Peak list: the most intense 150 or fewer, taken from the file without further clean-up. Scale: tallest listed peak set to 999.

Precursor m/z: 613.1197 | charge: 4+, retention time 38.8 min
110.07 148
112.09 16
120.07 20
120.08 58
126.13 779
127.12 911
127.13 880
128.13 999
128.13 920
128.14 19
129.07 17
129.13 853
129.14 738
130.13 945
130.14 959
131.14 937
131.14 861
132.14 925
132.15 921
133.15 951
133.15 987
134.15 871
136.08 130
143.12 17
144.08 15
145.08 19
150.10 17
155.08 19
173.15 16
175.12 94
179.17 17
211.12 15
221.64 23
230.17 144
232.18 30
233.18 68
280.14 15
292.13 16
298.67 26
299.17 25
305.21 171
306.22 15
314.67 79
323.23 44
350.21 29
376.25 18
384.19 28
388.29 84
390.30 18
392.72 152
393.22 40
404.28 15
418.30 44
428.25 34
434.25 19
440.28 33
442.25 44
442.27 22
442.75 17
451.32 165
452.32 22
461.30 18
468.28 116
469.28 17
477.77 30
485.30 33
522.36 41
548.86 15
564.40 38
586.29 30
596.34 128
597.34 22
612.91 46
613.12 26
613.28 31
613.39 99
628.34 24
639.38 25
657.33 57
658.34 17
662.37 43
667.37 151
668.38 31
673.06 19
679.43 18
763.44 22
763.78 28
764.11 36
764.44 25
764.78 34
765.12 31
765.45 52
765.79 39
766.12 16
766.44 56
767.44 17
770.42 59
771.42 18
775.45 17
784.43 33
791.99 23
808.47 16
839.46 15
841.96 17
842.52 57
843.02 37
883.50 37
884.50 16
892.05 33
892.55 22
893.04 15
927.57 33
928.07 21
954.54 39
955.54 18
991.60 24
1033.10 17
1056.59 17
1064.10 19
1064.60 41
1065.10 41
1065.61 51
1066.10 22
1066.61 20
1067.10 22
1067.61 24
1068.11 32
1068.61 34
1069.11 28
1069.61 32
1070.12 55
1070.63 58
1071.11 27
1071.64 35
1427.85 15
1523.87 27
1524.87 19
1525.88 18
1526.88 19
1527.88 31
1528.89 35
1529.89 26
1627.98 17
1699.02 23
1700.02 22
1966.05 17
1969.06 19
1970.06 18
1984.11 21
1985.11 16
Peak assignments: 451.32 [y1 +K[TMTpro]], 791.99 [y8^2], 842.52 [y9^2 +T], 892.05 [y10^2 +V], 927.57 [y11^2 +A], 991.60 [y12^2 +Q], 468.28 [b1 +[TMTpro]-Y], 596.34 [b2 +Q], 667.37 [b3 +A], 766.44 [b4 +V], 440.28 [a1], 639.38 [a3], 613.12 [precursor^4], 299.17 [internal QAV], 112.09 [imm R-17], 136.08 [imm Y], 305.21 [intact tag], 126.13 [reporter ion], 127.12 [reporter ion], 127.13 [reporter ion], 128.13 [reporter ion], 128.13 [reporter ion], 128.14 [reporter ion], 129.13 [reporter ion], 129.14 [reporter ion], 130.13 [reporter ion], 130.14 [reporter ion], 131.14 [reporter ion], 131.14 [reporter ion], 132.14 [reporter ion], 132.15 [reporter ion], 133.15 [reporter ion], 133.15 [reporter ion], 134.15 [reporter ion], 306.22 [intact tag isotope], 452.32 [y1 isotope], 469.28 [b1 isotope], 597.34 [b2 isotope], 668.38 [b3 isotope], 767.44 [b4 isotope], 843.02 [y9^2 isotope], 892.55 [y10^2 isotope], 928.07 [y11^2 isotope]
Peptide candidates:
1. [TMTpro]-YQAVTATLEEK[TMTpro]RK[TMTpro]	secure, 99%
Molecular formula: C91[13C]21H188N22[15N]6O31 | Calculated monoisotopic mass: 2448.4522 Da | Explained intensity: 82% | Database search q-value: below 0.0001

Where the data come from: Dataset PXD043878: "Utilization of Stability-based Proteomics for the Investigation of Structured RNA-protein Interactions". This one is from Homo sapiens. Digestion protease: trypsin. Note that the data were acquired on Orbitrap Exploris 480 with HCD fragmentation.